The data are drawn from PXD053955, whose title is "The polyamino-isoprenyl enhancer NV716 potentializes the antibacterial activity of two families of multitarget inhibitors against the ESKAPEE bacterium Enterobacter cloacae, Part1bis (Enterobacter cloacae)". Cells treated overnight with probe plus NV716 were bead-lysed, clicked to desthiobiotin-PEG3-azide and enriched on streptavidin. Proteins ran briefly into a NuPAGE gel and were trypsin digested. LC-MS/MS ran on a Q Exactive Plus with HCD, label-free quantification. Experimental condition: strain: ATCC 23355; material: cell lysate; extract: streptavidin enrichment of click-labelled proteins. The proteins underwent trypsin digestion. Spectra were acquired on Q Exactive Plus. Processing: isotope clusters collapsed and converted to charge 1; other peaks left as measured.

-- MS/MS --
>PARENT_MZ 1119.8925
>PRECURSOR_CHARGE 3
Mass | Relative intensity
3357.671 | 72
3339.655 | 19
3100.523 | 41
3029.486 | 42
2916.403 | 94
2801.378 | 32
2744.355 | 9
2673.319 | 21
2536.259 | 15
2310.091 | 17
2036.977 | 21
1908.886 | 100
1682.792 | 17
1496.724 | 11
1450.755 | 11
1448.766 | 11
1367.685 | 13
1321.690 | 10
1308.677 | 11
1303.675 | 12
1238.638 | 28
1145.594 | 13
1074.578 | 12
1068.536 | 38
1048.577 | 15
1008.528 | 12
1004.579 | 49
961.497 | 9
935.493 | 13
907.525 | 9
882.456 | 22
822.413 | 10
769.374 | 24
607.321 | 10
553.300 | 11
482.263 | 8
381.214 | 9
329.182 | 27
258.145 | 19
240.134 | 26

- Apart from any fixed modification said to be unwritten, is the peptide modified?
  Yes. To be listed: deamidation on N6.

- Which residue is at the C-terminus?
  Lysine, i.e. K.

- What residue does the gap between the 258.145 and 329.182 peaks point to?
  gap=71.037; residue=alanine (A); residue mass=71.037

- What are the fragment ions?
  381.214 → y3
482.263 → y4
553.300 → y5
769.374 → y7
882.456 → y8
1068.536 → y9
1238.638 → y11
1367.685 → y12
1496.724 → y13
1682.792 → y15
1908.886 → y17
2036.977 → y18
2310.091 → y20
2536.259 → y22
2673.319 → y23
2744.355 → y24
2801.378 → y25
2916.403 → y26
3029.486 → y27
3100.523 → y28
258.145 → b3
329.182 → b4
822.413 → b9
935.493 → b10
1048.577 → b11
1321.690 → b13
240.134 → b3-H2O
1303.675 → b13-H2O
3357.671 → precursor

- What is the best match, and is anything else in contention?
  ASVALN[Deamidated]GAHLLSWKPEGEEEGLWLSEATSFK
Estimated confidence: 95%

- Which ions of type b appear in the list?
  b3, b4, b9, b10, b11 and b13.